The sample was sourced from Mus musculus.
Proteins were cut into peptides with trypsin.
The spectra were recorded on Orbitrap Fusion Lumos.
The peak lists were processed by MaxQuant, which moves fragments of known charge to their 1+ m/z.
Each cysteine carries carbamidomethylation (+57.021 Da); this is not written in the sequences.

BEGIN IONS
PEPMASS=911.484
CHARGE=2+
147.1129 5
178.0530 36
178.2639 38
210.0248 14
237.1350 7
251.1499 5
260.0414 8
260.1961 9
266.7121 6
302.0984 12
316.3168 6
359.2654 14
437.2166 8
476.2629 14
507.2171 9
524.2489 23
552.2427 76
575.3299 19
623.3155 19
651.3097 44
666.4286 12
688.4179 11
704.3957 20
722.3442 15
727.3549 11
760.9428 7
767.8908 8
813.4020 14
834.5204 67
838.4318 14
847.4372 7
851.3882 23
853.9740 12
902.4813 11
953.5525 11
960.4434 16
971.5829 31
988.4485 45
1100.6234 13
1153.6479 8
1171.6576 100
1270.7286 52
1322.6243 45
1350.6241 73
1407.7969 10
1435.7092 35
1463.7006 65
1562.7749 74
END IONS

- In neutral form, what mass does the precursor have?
  1820.953 Da, from (m/z − 1.00728) × 2.

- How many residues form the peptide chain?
  Residues: 17.

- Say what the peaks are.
  147.1129 y1; 237.1350 HV internal; 251.1499 LH internal; 260.1961 y2; 302.0984 b3; 359.2654 y3; 437.2166 GELH internal; 476.2629 PAGHL internal; 524.2489 a5; 552.2427 b5; 575.3299 PAGHLV internal; 623.3155 a6; 651.3097 b6; 666.4286 y6; 704.3957 y13++; 722.3442 b7; 760.9428 y14++; 834.5204 y8; 838.4318 b16++; 851.3882 b8; 853.9740 y16++; 902.4813 precursor-H2O++; 971.5829 y9; 988.4485 b9; 1100.6234 y10; 1153.6479 y11-H2O; 1171.6576 y11; 1270.7286 y12; 1322.6243 a13; 1350.6241 b13; 1407.7969 y13; 1435.7092 a14; 1463.7006 b14; 1562.7749 b15

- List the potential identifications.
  {"DGELHVAEHPAGHLVLK": "99%"}

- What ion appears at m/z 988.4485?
  The peak at m/z 988.4485 is the ion b9, which here means the first 9 residues (DGELHVAEH), charge 1+.

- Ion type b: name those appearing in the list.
  b3, b5, b6, b7, b8, b9, b13, b14, b15 and b16.